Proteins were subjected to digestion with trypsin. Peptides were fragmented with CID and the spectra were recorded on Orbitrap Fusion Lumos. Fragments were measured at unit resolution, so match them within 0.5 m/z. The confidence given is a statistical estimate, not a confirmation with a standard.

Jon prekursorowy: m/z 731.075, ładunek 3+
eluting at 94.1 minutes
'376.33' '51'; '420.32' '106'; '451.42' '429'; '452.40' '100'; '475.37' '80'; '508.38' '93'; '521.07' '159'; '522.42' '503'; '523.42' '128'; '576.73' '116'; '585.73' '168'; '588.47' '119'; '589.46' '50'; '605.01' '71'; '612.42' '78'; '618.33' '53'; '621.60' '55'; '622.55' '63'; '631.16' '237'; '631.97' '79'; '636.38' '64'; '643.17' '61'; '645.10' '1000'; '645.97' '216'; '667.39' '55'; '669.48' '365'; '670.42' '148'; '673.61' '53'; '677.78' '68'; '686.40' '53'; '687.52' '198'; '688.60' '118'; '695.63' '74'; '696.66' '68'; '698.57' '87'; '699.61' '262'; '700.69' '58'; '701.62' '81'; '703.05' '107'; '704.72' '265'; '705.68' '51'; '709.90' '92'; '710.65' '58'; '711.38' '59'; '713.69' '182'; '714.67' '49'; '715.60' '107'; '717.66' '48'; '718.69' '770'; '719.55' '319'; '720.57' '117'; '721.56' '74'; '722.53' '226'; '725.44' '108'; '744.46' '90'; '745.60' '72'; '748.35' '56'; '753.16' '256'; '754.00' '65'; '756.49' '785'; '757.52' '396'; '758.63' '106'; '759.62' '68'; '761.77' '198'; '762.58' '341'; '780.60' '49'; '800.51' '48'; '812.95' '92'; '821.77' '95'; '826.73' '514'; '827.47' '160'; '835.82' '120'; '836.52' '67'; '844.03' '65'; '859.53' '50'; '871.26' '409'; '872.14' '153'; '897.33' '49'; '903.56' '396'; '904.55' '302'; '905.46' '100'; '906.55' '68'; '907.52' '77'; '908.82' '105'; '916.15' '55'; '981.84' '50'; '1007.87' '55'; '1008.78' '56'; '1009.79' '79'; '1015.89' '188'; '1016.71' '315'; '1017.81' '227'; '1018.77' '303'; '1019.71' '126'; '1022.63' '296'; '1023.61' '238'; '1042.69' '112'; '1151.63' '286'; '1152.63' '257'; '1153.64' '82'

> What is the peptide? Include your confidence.
1. (+304.21)-AVLVGYDEHFSFAK(+304.21): very strong, 99%

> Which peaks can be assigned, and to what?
{"b9²⁺": 645.10, "y4": 756.49, "b10²⁺": 718.69, "y2": 522.42, "y1": 451.42, "b13²⁺": 871.26, "y5": 903.56, "y4 13C": 757.52, "y3": 669.48, "b7": 1022.63, "b8": 1151.63, "b8 13C": 1152.63, "y10²⁺ or b11-H2O²⁺": 753.16, "b4": 687.52, "y6²⁺": 521.07, "y3 13C": 670.42, "y2 13C": 523.42, "b3": 588.47, "p-H2O³⁺": 725.44, "y13²⁺": 908.82, "y1 13C": 452.40, "b2": 475.37, "b6": 907.52, "b1": 376.33, "b3 13C": 589.46}

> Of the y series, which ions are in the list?
y1, y2, y3, y4, y5, y6 and y13.

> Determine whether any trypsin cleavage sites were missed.
Missed sites: 0.

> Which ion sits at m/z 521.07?
At m/z 521.07: y6²⁺, corresponding to the last 6 residues (HFSFAK), charge 2+.